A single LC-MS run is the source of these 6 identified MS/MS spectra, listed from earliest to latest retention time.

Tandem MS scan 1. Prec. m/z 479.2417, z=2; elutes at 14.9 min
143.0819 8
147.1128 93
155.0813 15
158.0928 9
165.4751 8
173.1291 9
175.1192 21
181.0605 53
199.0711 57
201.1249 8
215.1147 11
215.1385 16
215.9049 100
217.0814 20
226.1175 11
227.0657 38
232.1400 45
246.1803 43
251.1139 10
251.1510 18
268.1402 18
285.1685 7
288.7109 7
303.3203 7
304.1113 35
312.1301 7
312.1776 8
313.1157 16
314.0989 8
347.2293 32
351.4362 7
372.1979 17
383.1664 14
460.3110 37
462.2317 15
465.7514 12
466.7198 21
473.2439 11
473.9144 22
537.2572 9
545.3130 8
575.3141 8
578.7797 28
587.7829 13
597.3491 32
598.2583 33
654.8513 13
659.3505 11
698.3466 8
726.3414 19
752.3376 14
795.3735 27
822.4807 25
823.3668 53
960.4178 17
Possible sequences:
* (pyro)-QRDITEGR (prob. 0.90)
Peak identities: {"158.09": "y1-17", "175.12": "y1", "215.11": "y2-17", "232.14": "y2", "251.11": "b2-17", "268.14": "b2", "383.17": "b3", "462.23": "y4", "575.31": "y5", "698.35": "a6", "726.34": "b6"}

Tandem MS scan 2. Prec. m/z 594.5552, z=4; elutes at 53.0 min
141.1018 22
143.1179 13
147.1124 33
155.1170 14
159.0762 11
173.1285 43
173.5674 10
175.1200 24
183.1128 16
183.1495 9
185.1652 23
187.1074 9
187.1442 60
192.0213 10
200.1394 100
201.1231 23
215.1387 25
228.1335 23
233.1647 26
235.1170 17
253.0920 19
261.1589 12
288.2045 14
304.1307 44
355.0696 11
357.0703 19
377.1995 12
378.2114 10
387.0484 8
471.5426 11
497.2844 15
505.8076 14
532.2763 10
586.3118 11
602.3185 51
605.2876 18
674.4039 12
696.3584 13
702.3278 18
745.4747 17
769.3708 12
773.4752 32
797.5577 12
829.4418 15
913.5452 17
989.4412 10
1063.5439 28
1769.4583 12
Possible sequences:
* NLDAVHDITVAYPHNIPQTEK (prob. 0.90)
Peak identities: {"147.11": "y1", "200.14": "a2", "228.13": "b2", "377.20": "y3", "532.28": "y9^2", "602.32": "y5", "605.29": "y10-17^2", "696.36": "b13-18^2", "829.44": "y7", "1063.54": "y9"}

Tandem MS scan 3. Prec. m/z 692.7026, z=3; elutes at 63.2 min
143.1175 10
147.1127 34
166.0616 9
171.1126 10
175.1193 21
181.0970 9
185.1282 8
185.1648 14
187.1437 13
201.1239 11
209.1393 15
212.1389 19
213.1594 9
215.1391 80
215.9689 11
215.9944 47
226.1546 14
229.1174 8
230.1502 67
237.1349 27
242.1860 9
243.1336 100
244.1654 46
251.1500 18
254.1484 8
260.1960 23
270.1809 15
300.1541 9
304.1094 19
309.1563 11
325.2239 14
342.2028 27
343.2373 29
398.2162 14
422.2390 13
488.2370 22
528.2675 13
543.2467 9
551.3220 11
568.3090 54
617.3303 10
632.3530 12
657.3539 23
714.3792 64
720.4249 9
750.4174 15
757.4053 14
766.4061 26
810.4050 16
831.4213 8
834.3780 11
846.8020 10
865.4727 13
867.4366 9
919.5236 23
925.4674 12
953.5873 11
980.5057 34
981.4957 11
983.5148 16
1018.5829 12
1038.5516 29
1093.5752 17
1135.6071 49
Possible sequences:
* KLGGDVSPTQIDVSQFGSLK (prob. 0.90)
Peak identities: {"147.11": "y1", "242.19": "b2", "260.20": "y2", "551.32": "y5", "657.35": "b7", "766.41": "y7", "865.47": "y8", "980.51": "y9", "983.51": "b10", "1038.55": "p^2", "1093.58": "y10"}

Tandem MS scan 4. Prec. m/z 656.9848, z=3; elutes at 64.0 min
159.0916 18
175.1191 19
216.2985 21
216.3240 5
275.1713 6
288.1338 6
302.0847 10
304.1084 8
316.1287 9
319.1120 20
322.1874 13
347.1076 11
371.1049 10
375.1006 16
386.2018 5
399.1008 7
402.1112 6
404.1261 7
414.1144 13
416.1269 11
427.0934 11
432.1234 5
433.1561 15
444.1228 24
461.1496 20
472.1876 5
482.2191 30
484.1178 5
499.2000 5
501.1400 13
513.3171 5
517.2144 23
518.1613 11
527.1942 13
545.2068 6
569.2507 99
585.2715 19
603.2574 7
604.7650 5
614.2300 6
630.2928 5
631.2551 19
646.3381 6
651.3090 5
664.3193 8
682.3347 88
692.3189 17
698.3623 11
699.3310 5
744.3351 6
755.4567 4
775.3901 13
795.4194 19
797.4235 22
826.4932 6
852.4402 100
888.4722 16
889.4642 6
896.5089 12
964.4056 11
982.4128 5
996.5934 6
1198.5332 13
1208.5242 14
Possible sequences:
* HSLPTDEDSVLEELEQK (prob. 0.90)
Peak identities: {"275.17": "y2", "386.20": "y3-18", "646.34": "y5", "651.31": "b6", "775.39": "y6", "888.47": "y7", "964.41": "b9-18", "982.41": "b9"}

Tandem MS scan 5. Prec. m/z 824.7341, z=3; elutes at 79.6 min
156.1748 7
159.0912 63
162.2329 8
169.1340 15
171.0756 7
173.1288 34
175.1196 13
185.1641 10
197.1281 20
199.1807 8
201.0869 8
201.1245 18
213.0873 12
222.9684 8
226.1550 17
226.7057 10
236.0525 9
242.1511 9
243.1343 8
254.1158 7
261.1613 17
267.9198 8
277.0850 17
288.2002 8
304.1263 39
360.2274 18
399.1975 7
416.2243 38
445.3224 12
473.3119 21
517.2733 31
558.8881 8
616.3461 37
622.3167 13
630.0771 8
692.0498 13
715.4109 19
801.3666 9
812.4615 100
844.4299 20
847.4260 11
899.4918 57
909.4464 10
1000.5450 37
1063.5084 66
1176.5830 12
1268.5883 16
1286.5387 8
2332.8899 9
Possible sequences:
* EM(ox)YPKPFFETWTSPVVTPGSR (prob. 0.90)
Peak identities: {"159.09": "immonium W", "169.13": "internal PV-28", "173.13": "internal VT-28", "175.12": "y1", "197.13": "internal PV", "201.12": "internal VT", "213.09": "b2-64", "226.16": "internal PK", "277.09": "b2", "399.20": "y4-17", "416.22": "y4", "517.27": "y5", "616.35": "y6", "715.41": "y7", "812.46": "y8", "847.43": "y15-17^2", "899.49": "y9", "1000.55": "y10"}
Another precursor seems to contribute: LFVLLPEQSPGSFSK (2+, m/z 824.95): b2 261.16, b3 360.23, b4 473.31, y6 622.32, y10 1063.51, y11 1176.58

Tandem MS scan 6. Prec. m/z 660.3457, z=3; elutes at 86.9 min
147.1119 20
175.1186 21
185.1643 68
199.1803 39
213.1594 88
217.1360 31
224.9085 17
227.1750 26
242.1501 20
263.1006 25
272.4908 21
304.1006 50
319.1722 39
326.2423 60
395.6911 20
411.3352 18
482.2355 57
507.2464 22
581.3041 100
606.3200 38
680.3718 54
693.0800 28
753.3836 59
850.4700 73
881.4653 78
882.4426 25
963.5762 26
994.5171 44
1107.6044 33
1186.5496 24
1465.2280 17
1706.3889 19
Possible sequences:
* FDVNPDVTQIGLVVYGSR (prob. 0.90)
Peak identities: {"175.12": "y1", "263.10": "b2", "319.17": "y3", "482.24": "y4", "581.30": "y5", "680.37": "y6", "850.47": "y8"}

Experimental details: Source species: Bos taurus. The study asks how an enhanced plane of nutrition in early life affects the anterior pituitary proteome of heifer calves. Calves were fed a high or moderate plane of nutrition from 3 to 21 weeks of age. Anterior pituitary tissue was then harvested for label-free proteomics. Recorded for this sample: material: anterior pituitary; time: 21 weeks of age. Digestion protease: trypsin. Acquired on Q Exactive HF with HCD.